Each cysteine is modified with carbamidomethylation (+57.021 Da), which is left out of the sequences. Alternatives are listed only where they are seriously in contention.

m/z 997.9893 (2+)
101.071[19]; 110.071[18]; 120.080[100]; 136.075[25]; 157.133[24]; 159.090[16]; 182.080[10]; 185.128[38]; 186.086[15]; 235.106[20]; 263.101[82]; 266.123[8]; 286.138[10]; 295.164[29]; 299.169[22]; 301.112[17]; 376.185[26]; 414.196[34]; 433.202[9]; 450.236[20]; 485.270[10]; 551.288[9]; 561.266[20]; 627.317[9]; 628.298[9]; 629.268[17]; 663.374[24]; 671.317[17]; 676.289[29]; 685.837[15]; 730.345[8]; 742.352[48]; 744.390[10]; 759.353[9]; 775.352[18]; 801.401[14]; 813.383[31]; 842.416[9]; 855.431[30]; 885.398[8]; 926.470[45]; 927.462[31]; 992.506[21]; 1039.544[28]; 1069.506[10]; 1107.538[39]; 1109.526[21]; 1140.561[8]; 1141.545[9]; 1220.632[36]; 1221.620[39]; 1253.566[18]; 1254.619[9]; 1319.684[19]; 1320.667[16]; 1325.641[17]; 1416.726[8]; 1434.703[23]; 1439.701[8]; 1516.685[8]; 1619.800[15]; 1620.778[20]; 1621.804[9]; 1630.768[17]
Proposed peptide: FDLGQDVIDFTGHALALY
Confidence: 0.99
Close rivals: n/a
Modifications: none
Formula: C93H135N21O28
Theoretical neutral mass: 1993.9785 Da
Bond coverage: 12 of 17
Observed mass: 1993.964 Da
Order not fixed by the main ion series: F1-D2, F10-T11, G12-A14, L15-A16
Ions assigned: [(101.071, "imm. Q"), (110.071, "imm. H"), (120.080, "imm. F"), (136.075, "imm. Y"), (157.133, "AL-CO internal"), (182.080, "y1"), (185.128, "AL internal"), (186.086, "GQ internal"), (235.106, "a2"), (263.101, "b2"), (266.123, "GHA internal"), (286.138, "DLG internal"), (295.164, "y2"), (299.169, "LGQ internal"), (301.112, "GQD internal"), (376.185, "b3"), (414.196, "DLGQ internal"), (433.202, "b4"), (561.266, "b5"), (676.289, "b6"), (744.390, "y7"), (775.352, "b7"), (801.401, "y15-H2O(2+)"), (842.416, "b16-NH3(2+)"), (992.506, "y9"), (1107.538, "y10"), (1220.632, "y11"), (1319.684, "y12"), (1416.726, "y13-H2O"), (1434.703, "y13"), (1516.685, "b14"), (1619.800, "y15")]

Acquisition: The sample is from Homo sapiens. Recorded for this sample: extract: whole proteome; method: triplex SILAC (light/medium/heavy), basic reversed-phase fractionation, Q Exactive; silac mix: light lenalidomide 1 uM, medium lenalidomide 10 uM, heavy DMSO; fraction: 22. Fragmentation | HCD.